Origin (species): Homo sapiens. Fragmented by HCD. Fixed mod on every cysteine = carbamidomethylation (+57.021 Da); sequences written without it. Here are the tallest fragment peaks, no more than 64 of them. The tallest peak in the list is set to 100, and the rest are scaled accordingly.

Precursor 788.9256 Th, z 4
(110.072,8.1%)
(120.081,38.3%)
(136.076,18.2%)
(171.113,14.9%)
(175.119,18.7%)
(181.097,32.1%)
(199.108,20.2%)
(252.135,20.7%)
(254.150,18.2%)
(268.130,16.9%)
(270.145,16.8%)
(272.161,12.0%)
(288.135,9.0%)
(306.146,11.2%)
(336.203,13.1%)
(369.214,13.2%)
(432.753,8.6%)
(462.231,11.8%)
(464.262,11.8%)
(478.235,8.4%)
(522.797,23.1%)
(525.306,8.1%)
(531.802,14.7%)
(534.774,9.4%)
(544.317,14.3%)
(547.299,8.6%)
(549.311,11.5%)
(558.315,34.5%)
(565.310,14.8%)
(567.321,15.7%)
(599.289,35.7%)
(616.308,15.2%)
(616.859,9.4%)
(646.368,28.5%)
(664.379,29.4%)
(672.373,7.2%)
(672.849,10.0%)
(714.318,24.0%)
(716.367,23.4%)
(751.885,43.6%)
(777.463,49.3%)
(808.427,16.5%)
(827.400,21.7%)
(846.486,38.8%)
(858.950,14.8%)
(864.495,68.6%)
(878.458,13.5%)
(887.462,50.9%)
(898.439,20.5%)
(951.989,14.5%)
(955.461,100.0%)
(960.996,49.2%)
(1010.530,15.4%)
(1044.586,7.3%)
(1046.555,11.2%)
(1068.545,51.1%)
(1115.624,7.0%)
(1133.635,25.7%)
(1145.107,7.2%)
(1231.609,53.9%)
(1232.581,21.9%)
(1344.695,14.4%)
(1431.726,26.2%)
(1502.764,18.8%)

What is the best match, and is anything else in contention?
VVHGATVLSPTAVFGTLASLYLGALDHTADR (near certain)

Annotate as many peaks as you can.
175.119 -> y1; 181.097 -> y3++; 462.231 -> y4; 599.289 -> y5; 714.318 -> y6; 827.400 -> y7; 898.439 -> y8; 955.461 -> y9; 478.235 -> y9++; 1068.545 -> y10; 534.774 -> y10++; 1231.609 -> y11; 616.308 -> y11++; 1344.695 -> y12; 672.849 -> y12++; 1431.726 -> y13; 716.367 -> y13++; 1502.764 -> y14; 751.885 -> y14++; 808.427 -> y15++; 858.950 -> y16++; 887.462 -> y17++; 960.996 -> y18++; 1010.530 -> y19++; 1145.107 -> y22++; 336.203 -> b3; 464.262 -> b5; 565.310 -> b6; 664.379 -> b7; 777.463 -> b8; 864.495 -> b9; 432.753 -> b9++; 531.802 -> b11++; 1133.635 -> b12; 567.321 -> b12++; 616.859 -> b13++; 878.458 -> y17-H2O++; 951.989 -> y18-H2O++; 547.299 -> b6-H2O; 646.368 -> b7-H2O; 846.486 -> b9-H2O; 1044.586 -> b11-H2O; 522.797 -> b11-H2O++; 1115.624 -> b12-H2O; 558.315 -> b12-H2O++; 171.113 -> internal-AV; 199.108 -> internal-PT; 252.135 -> internal-PTA-H2O; 254.150 -> internal-ATV-H2O; 270.145 -> internal-PTA; 272.161 -> internal-ATV; 288.135 -> internal-FGT-H2O; 306.146 -> internal-FGT; 369.214 -> internal-PTAV; 110.072 -> immonium H; 120.081 -> immonium F; 136.076 -> immonium Y